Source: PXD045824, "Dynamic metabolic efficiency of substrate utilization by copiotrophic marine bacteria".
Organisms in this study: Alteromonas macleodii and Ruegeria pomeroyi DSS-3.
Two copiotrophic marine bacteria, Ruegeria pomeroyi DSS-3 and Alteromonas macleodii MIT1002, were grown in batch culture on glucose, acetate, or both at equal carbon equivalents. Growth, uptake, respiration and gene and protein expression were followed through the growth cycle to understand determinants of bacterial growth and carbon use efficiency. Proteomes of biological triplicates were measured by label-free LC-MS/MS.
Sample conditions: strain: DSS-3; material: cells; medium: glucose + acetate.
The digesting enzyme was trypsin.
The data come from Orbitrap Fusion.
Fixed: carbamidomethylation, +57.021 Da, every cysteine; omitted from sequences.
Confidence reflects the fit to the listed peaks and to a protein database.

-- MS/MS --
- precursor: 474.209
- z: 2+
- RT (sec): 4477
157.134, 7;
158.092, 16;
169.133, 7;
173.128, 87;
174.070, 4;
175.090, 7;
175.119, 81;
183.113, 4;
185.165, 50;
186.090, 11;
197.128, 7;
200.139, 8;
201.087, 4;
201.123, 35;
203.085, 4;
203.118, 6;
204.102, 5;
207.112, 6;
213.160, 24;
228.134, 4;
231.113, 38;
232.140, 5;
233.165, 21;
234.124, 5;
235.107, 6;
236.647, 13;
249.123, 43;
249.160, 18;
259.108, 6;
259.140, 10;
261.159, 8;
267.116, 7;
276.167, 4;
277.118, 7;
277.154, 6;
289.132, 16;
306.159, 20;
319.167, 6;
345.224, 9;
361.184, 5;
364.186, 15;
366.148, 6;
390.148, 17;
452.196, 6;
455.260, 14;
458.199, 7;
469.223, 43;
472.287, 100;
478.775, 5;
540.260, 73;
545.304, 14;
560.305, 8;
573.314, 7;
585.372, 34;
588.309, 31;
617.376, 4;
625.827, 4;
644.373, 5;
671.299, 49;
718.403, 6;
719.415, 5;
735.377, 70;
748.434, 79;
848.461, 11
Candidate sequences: {"EFMAYMR": "very high, 99%"}
PTMs: none; Theoretical neutral mass: 946.4041 Da; Intensity explained: 31%; Neutral mass: 946.403 Da; Stretches of unproven order: E1-F2
Peak labels:
158.092,y(1)-NH3
175.119,y(1)
249.123,a(2)
259.108,b(2)-H2O
277.118,b(2)
289.132,y(2)-NH3
306.159,y(2)
366.148,int. MAY
390.148,b(3)-H2O
452.196,y(3)-NH3
469.223,y(3)
540.260,y(4)
671.299,y(5)
Probable second peptide in the scan: SLYLPVTR, charge 2, m/z 474.78; its peaks: b(2) 201.123, y(2) 276.167, b(3) 364.186, y(4) 472.287, y(5) 585.372, y(6) 748.434